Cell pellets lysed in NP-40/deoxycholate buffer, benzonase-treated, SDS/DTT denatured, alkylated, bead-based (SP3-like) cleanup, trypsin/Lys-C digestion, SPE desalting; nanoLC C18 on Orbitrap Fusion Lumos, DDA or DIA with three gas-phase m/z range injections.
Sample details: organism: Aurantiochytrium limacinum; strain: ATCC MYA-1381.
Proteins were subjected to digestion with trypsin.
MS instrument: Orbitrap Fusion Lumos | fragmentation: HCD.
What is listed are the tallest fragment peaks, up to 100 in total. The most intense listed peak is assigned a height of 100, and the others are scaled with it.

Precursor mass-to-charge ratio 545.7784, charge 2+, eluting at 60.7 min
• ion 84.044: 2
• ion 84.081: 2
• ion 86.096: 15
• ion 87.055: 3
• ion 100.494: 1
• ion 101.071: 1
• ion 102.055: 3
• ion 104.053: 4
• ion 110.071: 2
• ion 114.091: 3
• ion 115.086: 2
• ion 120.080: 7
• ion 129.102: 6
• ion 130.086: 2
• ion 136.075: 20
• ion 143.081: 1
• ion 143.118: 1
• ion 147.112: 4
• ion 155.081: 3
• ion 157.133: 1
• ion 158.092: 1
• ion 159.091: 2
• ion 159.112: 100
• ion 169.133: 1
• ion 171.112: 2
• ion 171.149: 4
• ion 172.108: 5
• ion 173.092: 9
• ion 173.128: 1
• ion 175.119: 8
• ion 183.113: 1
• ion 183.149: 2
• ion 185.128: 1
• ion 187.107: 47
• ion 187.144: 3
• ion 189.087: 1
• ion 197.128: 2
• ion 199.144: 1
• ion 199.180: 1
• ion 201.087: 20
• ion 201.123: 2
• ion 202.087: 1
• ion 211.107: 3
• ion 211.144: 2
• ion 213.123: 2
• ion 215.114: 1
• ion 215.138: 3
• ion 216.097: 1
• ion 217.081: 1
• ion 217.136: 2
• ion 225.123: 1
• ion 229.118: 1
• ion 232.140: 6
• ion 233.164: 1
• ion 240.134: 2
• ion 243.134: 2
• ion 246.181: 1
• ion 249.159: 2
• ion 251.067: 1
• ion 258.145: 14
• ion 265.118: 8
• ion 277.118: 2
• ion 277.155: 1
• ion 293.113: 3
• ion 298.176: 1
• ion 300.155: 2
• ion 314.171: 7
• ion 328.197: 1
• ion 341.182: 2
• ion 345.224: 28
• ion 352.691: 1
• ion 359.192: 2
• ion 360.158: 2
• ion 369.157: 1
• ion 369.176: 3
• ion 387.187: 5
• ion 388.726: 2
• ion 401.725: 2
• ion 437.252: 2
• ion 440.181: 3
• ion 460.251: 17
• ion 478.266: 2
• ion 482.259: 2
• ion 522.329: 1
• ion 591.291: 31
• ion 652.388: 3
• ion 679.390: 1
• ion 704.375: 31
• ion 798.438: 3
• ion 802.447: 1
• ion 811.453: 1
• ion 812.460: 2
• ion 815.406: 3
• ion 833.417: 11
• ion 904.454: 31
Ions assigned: 84.044 imm(E-H2O), 86.096 imm(L/I), 102.055 imm(E), 104.053 imm(M), 143.118 int. VA-CO, 158.092 y1-NH3, 159.112 a2, 171.112 int. VA, 173.092 int. AE-CO, 175.119 y1, 187.107 b2, 201.087 int. AE, 201.123 int. DI-CO, 215.114 y2-NH3, 215.138 int. EL-CO, 225.123 int. EL-H2O, 229.118 int. DI, 232.140 y2, 240.134 b3-H2O, 243.134 int. EL, 258.145 b3, 300.155 int. VAE, 314.171 int. AEL, 328.197 y3-NH3, 345.224 y3, 352.691 y6 2+, 359.192 a4, 360.158 int. LMD, 369.176 b4-H2O, 387.187 b4, 460.251 y4, 482.259 b5-H2O, 591.291 y5, 704.375 y6, 815.406 y7-H2O, 833.417 y7, 904.454 y8
Proposed peptide: SVAELMDIGR
Estimated probability: 45%
Other contenders: SVAELMDLGR [45%]
These differ only by I and L, which have the same mass.